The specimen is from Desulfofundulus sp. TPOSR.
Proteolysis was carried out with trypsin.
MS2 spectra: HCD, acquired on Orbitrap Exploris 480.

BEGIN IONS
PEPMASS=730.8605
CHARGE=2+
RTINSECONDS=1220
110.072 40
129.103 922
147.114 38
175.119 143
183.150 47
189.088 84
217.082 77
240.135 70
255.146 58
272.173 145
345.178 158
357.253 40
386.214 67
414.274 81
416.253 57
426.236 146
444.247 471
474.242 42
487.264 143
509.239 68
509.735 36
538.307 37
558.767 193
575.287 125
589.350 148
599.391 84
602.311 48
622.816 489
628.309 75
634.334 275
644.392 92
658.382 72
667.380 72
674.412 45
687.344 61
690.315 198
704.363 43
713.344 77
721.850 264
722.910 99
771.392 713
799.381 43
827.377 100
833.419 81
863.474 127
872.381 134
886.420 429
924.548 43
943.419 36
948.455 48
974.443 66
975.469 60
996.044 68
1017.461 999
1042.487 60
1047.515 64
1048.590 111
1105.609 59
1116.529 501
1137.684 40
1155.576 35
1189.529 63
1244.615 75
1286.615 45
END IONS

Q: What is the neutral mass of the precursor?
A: Take the m/z, subtract 1.00728, multiply what remains by 2, and you get 1459.706 Da.

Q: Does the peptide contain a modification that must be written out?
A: No, there is none to report.

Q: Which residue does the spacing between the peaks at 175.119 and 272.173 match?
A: Observed 97.054, residue mass 97.053, matched to proline (P).

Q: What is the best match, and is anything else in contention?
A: SEKVMDHFTNPR
Reliability: very likely, 90%

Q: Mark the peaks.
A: 110.072 immonium H; 175.119 y1; 189.088 a2; 217.082 b2; 255.146 y2-NH3; 272.173 y2; 345.178 b3; 386.214 y3; 416.253 a4; 426.236 b4-H2O; 444.247 b4; 474.242 int(KVMD); 487.264 y4; 509.239 y8++; 558.767 y9++; 575.287 b5; 622.816 y10++; 634.334 y5; 687.344 y11++; 690.315 b6; 721.850 precursor-H2O++; 771.392 y6; 799.381 a7; 827.377 b7; 886.420 y7; 974.443 b8; 1017.461 y8; 1116.529 y9; 1189.529 b10; 1244.615 y10